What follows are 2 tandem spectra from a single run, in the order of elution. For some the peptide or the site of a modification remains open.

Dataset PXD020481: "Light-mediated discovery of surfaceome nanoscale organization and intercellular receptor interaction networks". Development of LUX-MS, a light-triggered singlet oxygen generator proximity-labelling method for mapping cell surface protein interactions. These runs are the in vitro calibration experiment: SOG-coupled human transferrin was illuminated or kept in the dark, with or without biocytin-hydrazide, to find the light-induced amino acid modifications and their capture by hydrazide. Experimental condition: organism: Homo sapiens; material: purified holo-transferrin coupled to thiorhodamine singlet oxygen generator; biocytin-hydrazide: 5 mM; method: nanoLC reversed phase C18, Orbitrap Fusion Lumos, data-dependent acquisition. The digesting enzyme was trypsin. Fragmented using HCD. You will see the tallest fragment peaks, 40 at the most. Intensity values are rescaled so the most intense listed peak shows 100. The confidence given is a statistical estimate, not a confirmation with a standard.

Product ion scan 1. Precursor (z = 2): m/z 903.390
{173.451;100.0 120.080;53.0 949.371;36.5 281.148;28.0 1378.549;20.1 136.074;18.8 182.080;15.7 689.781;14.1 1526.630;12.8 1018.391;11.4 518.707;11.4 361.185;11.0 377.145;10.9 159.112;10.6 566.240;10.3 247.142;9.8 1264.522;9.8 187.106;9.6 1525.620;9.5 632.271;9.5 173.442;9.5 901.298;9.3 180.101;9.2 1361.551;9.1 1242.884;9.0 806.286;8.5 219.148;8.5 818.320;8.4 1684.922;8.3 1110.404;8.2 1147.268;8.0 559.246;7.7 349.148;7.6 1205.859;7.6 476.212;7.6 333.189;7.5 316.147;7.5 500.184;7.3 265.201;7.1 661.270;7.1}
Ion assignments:
* 182.08 = y1 +Y
* 281.15 = y2 +V
* 632.27 = b6
* 818.32 = b8 +DA
* 949.37 = b9 +M
* 1264.52 = b12 +SLD
* 1378.55 = b14 +GG
* 1525.62 = b15 +F
* 1018.39 = b10-H2O
* 316.15 = int(SLD)
* 361.19 = int(GGFV)
* 377.15 = int(DGGF)
* 120.08 = immonium F
* 136.07 = immonium Y
* 1526.63 = b15 isotope
Candidate: IM[Oxidation]NGEADAMSLDGGFVY
Conf.: good, 90%

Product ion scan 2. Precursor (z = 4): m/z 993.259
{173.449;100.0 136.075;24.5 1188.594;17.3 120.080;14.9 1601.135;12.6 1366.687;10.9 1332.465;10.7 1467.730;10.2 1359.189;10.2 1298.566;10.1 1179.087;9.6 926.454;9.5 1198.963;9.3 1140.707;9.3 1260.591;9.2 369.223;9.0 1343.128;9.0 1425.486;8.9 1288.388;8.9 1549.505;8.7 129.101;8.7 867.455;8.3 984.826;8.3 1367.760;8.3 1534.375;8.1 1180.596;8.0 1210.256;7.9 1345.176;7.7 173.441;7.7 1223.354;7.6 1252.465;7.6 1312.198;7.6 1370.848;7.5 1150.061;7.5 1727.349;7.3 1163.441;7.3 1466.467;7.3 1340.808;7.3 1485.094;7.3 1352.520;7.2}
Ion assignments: nothing assigned
Candidate: no confident match